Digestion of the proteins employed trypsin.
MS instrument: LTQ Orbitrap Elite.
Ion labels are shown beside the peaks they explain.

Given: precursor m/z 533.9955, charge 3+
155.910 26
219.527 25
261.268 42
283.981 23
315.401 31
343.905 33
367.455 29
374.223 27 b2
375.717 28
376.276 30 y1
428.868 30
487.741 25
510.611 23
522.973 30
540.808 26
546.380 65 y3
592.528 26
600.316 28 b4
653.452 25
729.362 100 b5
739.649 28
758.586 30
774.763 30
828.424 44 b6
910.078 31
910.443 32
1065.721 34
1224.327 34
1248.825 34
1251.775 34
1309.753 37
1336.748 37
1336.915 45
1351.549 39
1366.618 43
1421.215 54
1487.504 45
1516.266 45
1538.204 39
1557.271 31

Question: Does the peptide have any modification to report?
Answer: Yes, modified as follows: a TMT 6/10/11-plex tag on the N-terminus and a TMT 6/10/11-plex tag on K11.

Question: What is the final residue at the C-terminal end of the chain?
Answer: It is lysine (K).

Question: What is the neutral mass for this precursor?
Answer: M = (m/z − 1.00728) × 3 = 1598.965 Da.

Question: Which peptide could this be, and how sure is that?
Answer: [+229.1629]-GSPEEVLLGLK[+229.1629]
Probability correct: 99%

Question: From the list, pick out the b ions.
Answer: b2, b4, b5 and b6.

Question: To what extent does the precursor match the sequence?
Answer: Taking 533.9956 as the calculated m/z, the error equals -0.1 ppm.